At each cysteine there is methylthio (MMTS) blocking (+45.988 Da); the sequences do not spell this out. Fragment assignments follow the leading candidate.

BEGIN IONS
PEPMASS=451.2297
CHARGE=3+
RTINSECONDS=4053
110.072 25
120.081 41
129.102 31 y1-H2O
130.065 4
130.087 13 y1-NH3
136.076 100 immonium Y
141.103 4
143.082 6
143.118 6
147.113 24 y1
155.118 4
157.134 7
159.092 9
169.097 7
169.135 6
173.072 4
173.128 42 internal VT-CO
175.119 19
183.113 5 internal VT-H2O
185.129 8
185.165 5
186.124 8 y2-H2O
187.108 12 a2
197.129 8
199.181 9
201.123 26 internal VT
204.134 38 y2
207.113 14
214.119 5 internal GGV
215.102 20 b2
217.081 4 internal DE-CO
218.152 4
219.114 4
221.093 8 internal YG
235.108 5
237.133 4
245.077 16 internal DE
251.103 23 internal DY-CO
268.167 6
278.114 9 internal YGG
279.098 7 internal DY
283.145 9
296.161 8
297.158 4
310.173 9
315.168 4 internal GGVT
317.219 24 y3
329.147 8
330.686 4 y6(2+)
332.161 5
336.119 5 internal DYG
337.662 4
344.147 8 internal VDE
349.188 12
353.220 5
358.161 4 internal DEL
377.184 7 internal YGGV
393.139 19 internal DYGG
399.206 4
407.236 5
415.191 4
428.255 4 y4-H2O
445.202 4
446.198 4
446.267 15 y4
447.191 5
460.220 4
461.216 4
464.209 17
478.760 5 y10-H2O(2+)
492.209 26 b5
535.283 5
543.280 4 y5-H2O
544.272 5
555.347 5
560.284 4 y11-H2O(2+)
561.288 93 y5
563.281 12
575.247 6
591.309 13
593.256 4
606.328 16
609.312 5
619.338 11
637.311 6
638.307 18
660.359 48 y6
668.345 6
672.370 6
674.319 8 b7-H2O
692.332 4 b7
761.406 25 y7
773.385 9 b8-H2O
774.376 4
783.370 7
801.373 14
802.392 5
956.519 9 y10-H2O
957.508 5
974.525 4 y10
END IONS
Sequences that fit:
1) VDYGGVTVDELGK (99%)
Formula: C59H94N14O22 | Monoisotopic mass: 1350.6667 Da | Error: +0.4 ppm | Intensity explained: 60% | Source protein: Phosphatidylethanolamine-binding protein 1 (Pebp1, P31044)

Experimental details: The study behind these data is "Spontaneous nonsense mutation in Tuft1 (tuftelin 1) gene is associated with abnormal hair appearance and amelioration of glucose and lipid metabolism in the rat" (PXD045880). The sample was sourced from Rattus norvegicus. Sample conditions: strain: BXH6 recombinant inbred; material: liver; genotype: wild type. Proteins were digested with trypsin. Tandem mass spectra were obtained on Orbitrap Exploris 480 by means of HCD fragmentation.